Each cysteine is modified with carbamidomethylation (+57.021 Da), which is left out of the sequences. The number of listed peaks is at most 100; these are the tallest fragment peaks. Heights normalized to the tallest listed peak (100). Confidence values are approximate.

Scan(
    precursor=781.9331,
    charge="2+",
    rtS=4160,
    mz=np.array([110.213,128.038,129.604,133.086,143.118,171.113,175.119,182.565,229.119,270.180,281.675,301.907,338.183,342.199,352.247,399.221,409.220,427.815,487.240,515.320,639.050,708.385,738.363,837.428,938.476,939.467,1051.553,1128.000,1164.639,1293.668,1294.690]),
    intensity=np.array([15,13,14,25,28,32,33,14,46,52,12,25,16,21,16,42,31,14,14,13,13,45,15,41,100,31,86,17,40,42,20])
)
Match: GLVEILTEWLAYR, 99%
Modifications: none
Molecular formula: C74H115N17O20
Calculated mass: 1561.8504 Da
Precursor error: +0.8 ppm
Explained intensity: 68%
Bond coverage: 10 of 12
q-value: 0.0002
Measured neutral mass: 1561.852 Da
Stretches of unproven order: G1-L2, W9-L10
Marked peaks: 175.119 is y1+, 338.183 is y2+, 409.220 is y3+, 708.385 is y5+, 837.428 is y6+, 938.476 is y7+, 1051.553 is y8+, 1164.639 is y9+, 1293.668 is y10+, 171.113 is b2+, 270.180 is b3+, 399.221 is b4+, 143.118 is a2+, 229.119 is internal-VE

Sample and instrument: Proteins were proteolysed with trypsin. Instrument: Q Exactive (fragmentation by HCD).